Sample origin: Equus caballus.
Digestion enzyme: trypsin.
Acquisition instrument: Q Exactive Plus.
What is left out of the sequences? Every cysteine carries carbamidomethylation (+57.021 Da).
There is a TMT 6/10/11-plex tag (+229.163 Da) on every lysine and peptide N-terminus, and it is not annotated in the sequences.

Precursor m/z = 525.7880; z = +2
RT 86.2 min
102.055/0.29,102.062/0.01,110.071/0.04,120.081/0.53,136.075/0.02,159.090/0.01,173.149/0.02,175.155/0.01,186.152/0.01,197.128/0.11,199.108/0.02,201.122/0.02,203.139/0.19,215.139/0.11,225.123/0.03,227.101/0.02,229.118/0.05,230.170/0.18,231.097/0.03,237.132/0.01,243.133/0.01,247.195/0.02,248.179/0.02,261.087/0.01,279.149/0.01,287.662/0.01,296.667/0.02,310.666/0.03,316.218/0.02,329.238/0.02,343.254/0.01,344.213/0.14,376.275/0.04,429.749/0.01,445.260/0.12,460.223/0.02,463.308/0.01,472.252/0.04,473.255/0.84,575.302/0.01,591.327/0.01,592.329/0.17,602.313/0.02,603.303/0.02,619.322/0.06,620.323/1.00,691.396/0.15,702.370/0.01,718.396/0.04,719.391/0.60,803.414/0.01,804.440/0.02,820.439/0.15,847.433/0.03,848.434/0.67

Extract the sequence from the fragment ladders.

Precursor: m/z 525.7880; charge: 2+; neutral mass: 1049.561 Da.

From a start of one proton (1.007), the b ions read from the N-terminal end:
b1 344.213: +343.206 = N with the terminal +229.16
b2 473.255: +129.042 = E
b3 620.323: +147.068 = F
b4 719.391: +99.068 = V
b5 848.434: +129.043 = E
From the last b ion to the whole peptide (MH+, less water): 184.12 = tentatively A + L/I, order unknown

These singly charged ions give only part of the sequence: NEFVE[184.12 Da].

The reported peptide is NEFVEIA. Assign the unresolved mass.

The gap of 184.12 is IA, calculated 184.121.
Calculated mass 1049.560 Da; observed 1049.561 Da.

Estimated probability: 0.90
What each peak is: 203.139 y2 +IA, 344.213 b1 +N, 473.255 b2 +E, 620.323 b3 +F, 719.391 b4 +V, 848.434 b5 +E, 602.313 b3-H2O, 603.303 b3-NH3, 702.370 b4-NH3, 316.218 a1, 445.260 a2, 592.329 a3, 691.396 a4, 820.439 a5, 201.122 int VE-CO, 215.139 int EI-CO, 225.123 int EI-H2O, 229.118 int VE, 243.133 int EI, 102.055 immonium E, 120.081 immonium F, 230.170 tag ion